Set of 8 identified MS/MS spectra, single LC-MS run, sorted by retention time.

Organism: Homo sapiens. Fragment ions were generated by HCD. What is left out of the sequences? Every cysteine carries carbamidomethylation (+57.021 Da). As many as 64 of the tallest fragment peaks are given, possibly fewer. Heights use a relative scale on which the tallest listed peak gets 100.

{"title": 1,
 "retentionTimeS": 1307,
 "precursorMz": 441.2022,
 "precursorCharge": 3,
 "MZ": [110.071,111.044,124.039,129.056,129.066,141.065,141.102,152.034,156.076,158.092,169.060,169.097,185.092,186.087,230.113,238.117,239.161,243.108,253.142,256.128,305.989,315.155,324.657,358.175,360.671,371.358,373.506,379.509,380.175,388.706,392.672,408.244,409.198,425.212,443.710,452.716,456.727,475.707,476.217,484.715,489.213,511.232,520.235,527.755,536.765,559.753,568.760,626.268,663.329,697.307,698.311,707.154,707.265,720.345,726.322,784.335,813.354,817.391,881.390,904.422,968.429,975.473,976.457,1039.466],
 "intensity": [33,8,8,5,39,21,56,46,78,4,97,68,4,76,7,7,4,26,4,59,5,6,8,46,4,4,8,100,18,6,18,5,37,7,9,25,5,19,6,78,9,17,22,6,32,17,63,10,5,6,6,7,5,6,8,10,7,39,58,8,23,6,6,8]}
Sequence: GQPASPSAHM(ox)VSH
Certainty: 99%
Lower-ranked matches: none
PTMs: oxidation on M10 | Mass error: -2.5 ppm
Assigned peaks: [(110.07, "H immonium"), (141.10, "internal PA-CO"), (156.08, "y1+"), (158.09, "a2+"), (169.06, "b2-NH3+"), (169.10, "internal PA"), (185.09, "internal SP"), (186.09, "b2+"), (238.12, "internal PAS-H2O"), (243.11, "y2+"), (256.13, "internal PAS"), (360.67, "y7-CH4SO++"), (379.51, "y11+++"), (392.67, "y7++"), (425.21, "y4-CH4SO+"), (452.72, "y9-CH4SO++"), (475.71, "y9-H2O++"), (484.72, "y9++"), (489.21, "y4+"), (511.23, "y10-H2O++"), (520.24, "y10++"), (536.77, "y11-CH4SO++"), (559.75, "y11-H2O++"), (568.76, "y11++"), (626.27, "y5+"), (697.31, "y6+"), (720.35, "y7-CH4SO+"), (784.34, "y7+"), (817.39, "y8-CH4SO+"), (881.39, "y8+"), (904.42, "y9-CH4SO+"), (968.43, "y9+"), (1039.47, "y10+")]

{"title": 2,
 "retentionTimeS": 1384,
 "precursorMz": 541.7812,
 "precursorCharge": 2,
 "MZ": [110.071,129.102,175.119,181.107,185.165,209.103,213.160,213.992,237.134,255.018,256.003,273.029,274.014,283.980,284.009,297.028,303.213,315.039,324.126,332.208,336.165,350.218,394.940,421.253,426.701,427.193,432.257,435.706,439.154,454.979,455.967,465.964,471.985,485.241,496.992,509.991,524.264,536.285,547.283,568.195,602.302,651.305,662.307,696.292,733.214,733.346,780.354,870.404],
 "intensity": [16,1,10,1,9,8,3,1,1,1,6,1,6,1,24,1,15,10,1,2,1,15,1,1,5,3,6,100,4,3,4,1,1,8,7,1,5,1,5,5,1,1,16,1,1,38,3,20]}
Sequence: LVHADDEKR
Certainty: 99%
Lower-ranked matches: none
PTMs: none | Mass error: -3.5 ppm
Assigned peaks: [(110.07, "H immonium"), (175.12, "y1+"), (181.11, "internal HA-CO"), (185.17, "a2+"), (209.10, "internal HA"), (213.16, "b2+"), (237.13, "internal VH"), (303.21, "y2+"), (332.21, "b3-H2O+"), (350.22, "b3+"), (421.25, "b4+"), (426.70, "y7-H2O++"), (427.19, "y7-NH3++"), (432.26, "y3+"), (435.71, "y7++"), (439.15, "internal HADD"), (485.24, "y8++"), (536.29, "b5+"), (547.28, "y4+"), (651.31, "b6+"), (662.31, "y5+"), (733.35, "y6+"), (780.35, "b7+"), (870.40, "y7+")]

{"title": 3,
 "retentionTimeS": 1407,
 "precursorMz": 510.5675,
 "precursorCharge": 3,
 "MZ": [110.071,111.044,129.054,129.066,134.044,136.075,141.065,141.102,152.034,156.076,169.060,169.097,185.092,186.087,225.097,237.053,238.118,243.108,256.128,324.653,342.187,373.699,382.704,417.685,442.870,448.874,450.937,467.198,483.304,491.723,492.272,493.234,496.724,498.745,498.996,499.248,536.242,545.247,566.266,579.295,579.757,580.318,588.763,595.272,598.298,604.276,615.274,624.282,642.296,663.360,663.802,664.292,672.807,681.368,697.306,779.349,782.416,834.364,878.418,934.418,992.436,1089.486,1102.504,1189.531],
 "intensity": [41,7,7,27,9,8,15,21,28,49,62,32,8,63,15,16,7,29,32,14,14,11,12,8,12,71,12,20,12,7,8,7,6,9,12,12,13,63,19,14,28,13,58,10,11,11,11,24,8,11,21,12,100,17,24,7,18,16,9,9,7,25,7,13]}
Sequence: GQPASPSAHMVSHSH
Certainty: 99%
Lower-ranked matches: none
PTMs: none | Mass error: -2.2 ppm
Assigned peaks: [(110.07, "H immonium"), (141.10, "internal PA-CO"), (156.08, "y1+"), (169.06, "b2-NH3+"), (169.10, "internal PA"), (185.09, "internal SP"), (186.09, "b2+"), (225.10, "y2-H2O+"), (238.12, "internal PAS-H2O"), (243.11, "y2+"), (256.13, "internal PAS"), (417.69, "y7++"), (448.87, "y13+++"), (467.20, "y4+"), (496.72, "y9++"), (536.24, "y10-H2O++"), (545.25, "y10++"), (566.27, "y5+"), (579.76, "y11-H2O++"), (588.76, "y11++"), (615.27, "y12-H2O++"), (624.28, "y12++"), (663.80, "y13-H2O++"), (672.81, "y13++"), (697.31, "y6+"), (834.36, "y7+"), (992.44, "y9+"), (1089.49, "y10+")]

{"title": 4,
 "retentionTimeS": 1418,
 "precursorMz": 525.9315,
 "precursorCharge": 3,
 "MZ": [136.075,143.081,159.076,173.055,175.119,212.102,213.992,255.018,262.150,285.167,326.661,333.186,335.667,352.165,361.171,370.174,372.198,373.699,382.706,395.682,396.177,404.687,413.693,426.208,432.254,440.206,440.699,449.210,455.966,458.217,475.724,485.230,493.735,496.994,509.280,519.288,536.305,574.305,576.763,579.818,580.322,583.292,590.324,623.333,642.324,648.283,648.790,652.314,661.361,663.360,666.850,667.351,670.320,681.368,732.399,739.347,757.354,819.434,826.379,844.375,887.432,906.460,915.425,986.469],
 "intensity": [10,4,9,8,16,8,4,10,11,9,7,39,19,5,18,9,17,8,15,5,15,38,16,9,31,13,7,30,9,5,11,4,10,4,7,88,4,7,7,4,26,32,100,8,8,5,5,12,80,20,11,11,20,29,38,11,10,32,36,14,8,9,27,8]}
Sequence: RQSPNSSSAAASVASR
Certainty: 99%
Lower-ranked matches: none
PTMs: none | Mass error: -2.2 ppm
Assigned peaks: [(143.08, "internal AA"), (159.08, "internal SA"), (175.12, "y1+"), (212.10, "internal PN"), (262.15, "y2+"), (285.17, "b2+"), (326.66, "b6-H2O++"), (333.19, "y3+"), (335.67, "b6++"), (370.17, "b7-H2O++"), (372.20, "b3+"), (413.69, "b8-H2O++"), (432.25, "y4+"), (449.21, "b9-H2O++"), (458.22, "b9++"), (493.74, "b10++"), (519.29, "y5+"), (583.29, "b5+"), (590.32, "y6+"), (652.31, "b6-H2O+"), (661.36, "y7+"), (670.32, "b6+"), (732.40, "y8+"), (739.35, "b7-H2O+"), (757.35, "b7+"), (819.43, "y9+"), (826.38, "b8-H2O+"), (887.43, "a9+"), (906.46, "y10+"), (915.43, "b9+"), (986.47, "b10+")]

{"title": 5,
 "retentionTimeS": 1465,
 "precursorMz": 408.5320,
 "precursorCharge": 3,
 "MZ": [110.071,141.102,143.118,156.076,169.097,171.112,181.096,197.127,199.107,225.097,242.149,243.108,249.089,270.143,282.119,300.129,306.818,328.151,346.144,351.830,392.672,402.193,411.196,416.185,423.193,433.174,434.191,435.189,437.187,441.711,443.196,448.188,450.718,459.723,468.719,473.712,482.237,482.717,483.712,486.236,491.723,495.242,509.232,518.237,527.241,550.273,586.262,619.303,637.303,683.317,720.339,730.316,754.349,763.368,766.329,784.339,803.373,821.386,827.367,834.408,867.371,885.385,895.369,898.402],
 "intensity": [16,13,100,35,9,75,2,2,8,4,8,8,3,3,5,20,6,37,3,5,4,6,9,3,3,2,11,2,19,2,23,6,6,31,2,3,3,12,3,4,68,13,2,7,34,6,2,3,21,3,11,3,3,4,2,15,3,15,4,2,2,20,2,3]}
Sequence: AVAPTM(ox)SLHGSH
Certainty: 99%
Lower-ranked matches: none
PTMs: oxidation on M6 | Mass error: -1.9 ppm
Assigned peaks: [(110.07, "H immonium"), (141.10, "internal AP-CO"), (143.12, "a2+"), (156.08, "y1+"), (169.10, "internal AP"), (171.11, "b2+"), (181.10, "internal PT-H2O"), (199.11, "internal PT"), (225.10, "y2-H2O+"), (242.15, "b3+"), (243.11, "y2+"), (249.09, "internal TM(ox)"), (270.14, "internal APT"), (282.12, "y3-H2O+"), (300.13, "y3+"), (328.15, "y9+++"), (346.14, "internal PTM(ox)"), (351.83, "y10+++"), (392.67, "y7++"), (411.20, "y8-CH4SO++"), (433.17, "internal PTM(ox)S"), (434.19, "y8-H2O++"), (437.19, "y4+"), (443.20, "y8++"), (459.72, "y9-CH4SO++"), (482.24, "b10-H2O++"), (482.72, "y9-H2O++"), (491.72, "y9++"), (495.24, "y10-CH4SO++"), (518.24, "y10-H2O++"), (527.24, "y10++"), (550.27, "y5+"), (637.30, "y6+"), (683.32, "internal PTM(ox)SLH"), (720.34, "y7-CH4SO+"), (766.33, "y7-H2O+"), (784.34, "y7+"), (821.39, "y8-CH4SO+"), (867.37, "y8-H2O+"), (885.39, "y8+")]

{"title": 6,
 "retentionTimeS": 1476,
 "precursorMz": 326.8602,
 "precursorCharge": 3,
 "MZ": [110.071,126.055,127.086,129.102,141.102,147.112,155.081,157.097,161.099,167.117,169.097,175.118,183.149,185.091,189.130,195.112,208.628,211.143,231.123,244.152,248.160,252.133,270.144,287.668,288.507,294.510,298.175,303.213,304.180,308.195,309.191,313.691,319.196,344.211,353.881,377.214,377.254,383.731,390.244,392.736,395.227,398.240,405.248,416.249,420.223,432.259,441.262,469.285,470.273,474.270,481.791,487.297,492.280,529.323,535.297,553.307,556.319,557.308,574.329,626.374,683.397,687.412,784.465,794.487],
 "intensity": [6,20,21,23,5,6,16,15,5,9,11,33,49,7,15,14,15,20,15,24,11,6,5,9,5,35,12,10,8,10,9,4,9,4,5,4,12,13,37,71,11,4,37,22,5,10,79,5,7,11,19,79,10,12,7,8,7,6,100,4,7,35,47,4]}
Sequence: PPPISPSKR
Certainty: 99%
Lower-ranked matches: none
PTMs: none | Mass error: -7.2 ppm
Assigned peaks: [(167.12, "a2+"), (175.12, "y1+"), (183.15, "internal PI-CO"), (195.11, "b2+"), (211.14, "internal PI"), (244.15, "y4++"), (287.67, "y5++"), (294.51, "y8+++"), (298.18, "internal PIS"), (303.21, "y2+"), (308.20, "internal PPI"), (344.21, "y6++"), (377.25, "a4+"), (383.73, "y7-H2O++"), (390.24, "y3+"), (392.74, "y7++"), (395.23, "internal PPIS"), (405.25, "b4+"), (432.26, "y8-H2O++"), (441.26, "y8++"), (469.29, "y4-H2O+"), (470.27, "y4-NH3+"), (474.27, "b5-H2O+"), (487.30, "y4+"), (492.28, "b5+"), (556.32, "y5-H2O+"), (557.31, "y5-NH3+"), (574.33, "y5+"), (687.41, "y6+"), (784.47, "y7+")]
Probably mixed in: SPGPPALKHPATK, charge 4, m/z 325.94; its peaks: y1+ 147.11, b2+ 185.09, y2+ 248.16, y3+ 319.20, y4+ 416.25, y5+ 553.31, y7+ 794.49

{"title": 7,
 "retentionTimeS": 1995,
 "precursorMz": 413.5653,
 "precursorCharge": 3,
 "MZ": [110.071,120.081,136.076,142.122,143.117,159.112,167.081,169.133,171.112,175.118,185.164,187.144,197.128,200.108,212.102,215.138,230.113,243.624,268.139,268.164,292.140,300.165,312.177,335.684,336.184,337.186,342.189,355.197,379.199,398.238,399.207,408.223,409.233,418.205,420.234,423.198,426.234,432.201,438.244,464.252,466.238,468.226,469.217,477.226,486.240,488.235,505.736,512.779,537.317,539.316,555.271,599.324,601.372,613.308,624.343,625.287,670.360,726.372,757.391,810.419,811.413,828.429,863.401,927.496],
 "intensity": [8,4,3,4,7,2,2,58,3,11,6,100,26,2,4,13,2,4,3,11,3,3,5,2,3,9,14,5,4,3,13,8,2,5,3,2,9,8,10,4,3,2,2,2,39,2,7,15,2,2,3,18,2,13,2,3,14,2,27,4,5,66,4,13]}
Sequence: TLPVASALSSHR
Certainty: 99%
Lower-ranked matches: none
PTMs: none | Mass error: -3.1 ppm
Assigned peaks: [(110.07, "H immonium"), (143.12, "internal VA-CO"), (171.11, "internal VA"), (175.12, "y1+"), (187.14, "a2+"), (197.13, "b2-H2O+"), (200.11, "y3++"), (212.10, "internal ASA-H2O"), (215.14, "b2+"), (230.11, "internal ASA"), (243.62, "y4++"), (268.16, "internal PVA"), (300.17, "y5++"), (312.18, "y2+"), (335.68, "y6++"), (342.19, "y10+++"), (355.20, "internal PVAS"), (379.20, "y7++"), (399.21, "y3+"), (426.23, "internal PVASA"), (464.25, "y9++"), (468.23, "y4-H2O+"), (469.22, "y4-NH3+"), (486.24, "y4+"), (512.78, "y10++"), (539.32, "internal PVASAL"), (599.32, "y5+"), (670.36, "y6+"), (757.39, "y7+"), (810.42, "y8-H2O+"), (828.43, "y8+")]

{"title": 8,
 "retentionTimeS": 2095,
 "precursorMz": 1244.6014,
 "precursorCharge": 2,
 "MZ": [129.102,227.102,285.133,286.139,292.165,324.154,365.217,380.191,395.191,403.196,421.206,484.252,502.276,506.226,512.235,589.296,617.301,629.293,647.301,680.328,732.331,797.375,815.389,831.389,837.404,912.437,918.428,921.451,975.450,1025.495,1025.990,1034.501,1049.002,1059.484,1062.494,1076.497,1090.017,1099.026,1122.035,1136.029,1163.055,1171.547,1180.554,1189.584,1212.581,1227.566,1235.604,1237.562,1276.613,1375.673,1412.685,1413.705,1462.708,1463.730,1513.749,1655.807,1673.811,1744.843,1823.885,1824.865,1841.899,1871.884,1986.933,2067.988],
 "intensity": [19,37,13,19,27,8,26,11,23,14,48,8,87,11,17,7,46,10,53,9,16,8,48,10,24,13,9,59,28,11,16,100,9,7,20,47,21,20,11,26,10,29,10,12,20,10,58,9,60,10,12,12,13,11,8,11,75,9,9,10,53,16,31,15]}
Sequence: YKEPEPAPNSVSITGSVDDHFAK
Certainty: 99%
Lower-ranked matches: none
PTMs: none | Mass error: -1.4 ppm
Assigned peaks: [(129.10, "y1-H2O+"), (227.10, "internal EP"), (285.13, "internal HF"), (292.17, "b2+"), (324.15, "internal PEP"), (365.22, "y3+"), (380.19, "internal PAPN"), (395.19, "internal PEPA"), (403.20, "b3-H2O+"), (421.21, "b3+"), (502.28, "y4+"), (617.30, "y5+"), (629.29, "b5-H2O+"), (647.30, "b5+"), (732.33, "y6+"), (797.38, "b7-H2O+"), (815.39, "b7+"), (831.39, "y7+"), (837.40, "y16++"), (912.44, "b8+"), (918.43, "y8+"), (921.45, "y18++"), (975.45, "y9+"), (1025.50, "y20-H2O++"), (1025.99, "y20-NH3++"), (1034.50, "y20++"), (1062.49, "b20++"), (1076.50, "y10+"), (1090.02, "y21-H2O++"), (1099.03, "y21++"), (1136.03, "b21++"), (1163.06, "y22++"), (1171.55, "b22++"), (1189.58, "y11+"), (1212.58, "b11+"), (1235.60, "p-H2O++"), (1276.61, "y12+"), (1375.67, "y13+"), (1462.71, "y14+"), (1513.75, "b14+"), (1655.81, "y16-H2O+"), (1673.81, "y16+"), (1744.84, "y17+"), (1823.89, "y18-H2O+"), (1824.87, "y18-NH3+"), (1841.90, "y18+"), (1871.88, "b18+"), (1986.93, "b19+"), (2067.99, "y20+")]